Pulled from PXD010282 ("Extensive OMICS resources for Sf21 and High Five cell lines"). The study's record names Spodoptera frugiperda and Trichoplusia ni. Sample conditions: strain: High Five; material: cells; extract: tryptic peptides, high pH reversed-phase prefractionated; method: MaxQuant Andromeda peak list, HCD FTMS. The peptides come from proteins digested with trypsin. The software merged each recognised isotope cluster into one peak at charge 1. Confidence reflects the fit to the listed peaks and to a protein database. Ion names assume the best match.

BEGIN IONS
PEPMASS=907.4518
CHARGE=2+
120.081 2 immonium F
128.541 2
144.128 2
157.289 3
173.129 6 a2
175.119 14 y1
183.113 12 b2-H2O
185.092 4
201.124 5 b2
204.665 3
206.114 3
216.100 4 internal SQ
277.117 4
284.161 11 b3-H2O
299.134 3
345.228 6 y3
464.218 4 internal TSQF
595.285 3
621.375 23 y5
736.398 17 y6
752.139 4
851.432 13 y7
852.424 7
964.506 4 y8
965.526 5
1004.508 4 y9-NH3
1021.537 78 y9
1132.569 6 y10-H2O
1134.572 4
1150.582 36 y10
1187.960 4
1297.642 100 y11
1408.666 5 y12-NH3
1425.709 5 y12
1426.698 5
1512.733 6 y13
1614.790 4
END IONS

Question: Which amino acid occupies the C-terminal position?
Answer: R = arginine.

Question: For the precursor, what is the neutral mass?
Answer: Multiplying (m/z − 1.00728) by 2 gives a neutral mass of 1812.889 Da.

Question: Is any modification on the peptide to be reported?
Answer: Negative.

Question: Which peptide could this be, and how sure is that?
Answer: VTTSQFEGLDDLYGLR, probability 99%

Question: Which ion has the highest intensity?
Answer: The ion at m/z 1297.642 is y11, corresponding to the last 11 residues (FEGLDDLYGLR), charge 1+.

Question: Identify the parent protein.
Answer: Toll-like receptor 6 (LOC113498319, A0A7E5W1D5, Trichoplusia ni), residues 483 to 498.

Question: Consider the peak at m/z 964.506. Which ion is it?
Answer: At m/z 964.506: y8, corresponding to the last 8 residues (LDDLYGLR), charge 1+.

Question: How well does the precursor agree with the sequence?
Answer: Calculated m/z 907.4520 implies an error of -0.2 ppm.